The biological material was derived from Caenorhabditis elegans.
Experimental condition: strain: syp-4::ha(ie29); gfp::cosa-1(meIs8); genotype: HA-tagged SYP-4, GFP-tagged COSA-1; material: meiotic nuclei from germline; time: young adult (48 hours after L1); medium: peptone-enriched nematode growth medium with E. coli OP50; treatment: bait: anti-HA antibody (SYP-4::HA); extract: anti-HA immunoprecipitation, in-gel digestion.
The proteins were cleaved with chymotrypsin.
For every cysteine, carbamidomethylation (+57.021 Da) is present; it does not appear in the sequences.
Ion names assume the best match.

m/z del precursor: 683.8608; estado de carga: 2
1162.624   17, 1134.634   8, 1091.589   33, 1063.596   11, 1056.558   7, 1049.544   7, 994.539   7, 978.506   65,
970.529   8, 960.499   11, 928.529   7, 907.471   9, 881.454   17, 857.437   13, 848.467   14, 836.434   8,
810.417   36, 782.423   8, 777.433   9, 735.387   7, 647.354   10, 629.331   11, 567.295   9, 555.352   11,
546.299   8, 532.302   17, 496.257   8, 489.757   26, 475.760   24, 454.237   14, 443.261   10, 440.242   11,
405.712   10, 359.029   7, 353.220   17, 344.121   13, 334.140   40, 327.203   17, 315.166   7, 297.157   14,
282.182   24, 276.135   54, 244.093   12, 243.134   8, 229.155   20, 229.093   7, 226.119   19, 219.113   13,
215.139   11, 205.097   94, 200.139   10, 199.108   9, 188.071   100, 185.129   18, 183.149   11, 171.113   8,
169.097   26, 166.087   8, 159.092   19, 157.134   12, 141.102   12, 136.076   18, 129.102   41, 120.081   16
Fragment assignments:
ion	m/z
y1	205.097
b9	978.506
y2	276.135
b7	810.417
b10	1091.589
int PA	169.097
b9++	489.757
int PAL	282.182
b2-H2O	226.119
imm W	159.092
int AL	185.129
imm Y	136.076
int PALA	353.220
b11	1162.624
imm F	120.081
b8++	454.237
b3-H2O	297.157
int AL-CO	157.134
int PA-CO	141.102
a10	1063.596
b9-H2O	960.499
b7++	405.712
int KA	200.139
b4	443.261
b6	647.354
b8	907.471
a7	782.423
b10++	546.299
int KGFY	496.257
a11	1134.634
b3	315.166
Call: DKAKGFYPALAW (0.99)
Modified residues: none | Elemental formula: C67H95N15O16 | Bonds covered: 8 of 11 | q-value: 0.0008 | Protein's organism: Caenorhabditis elegans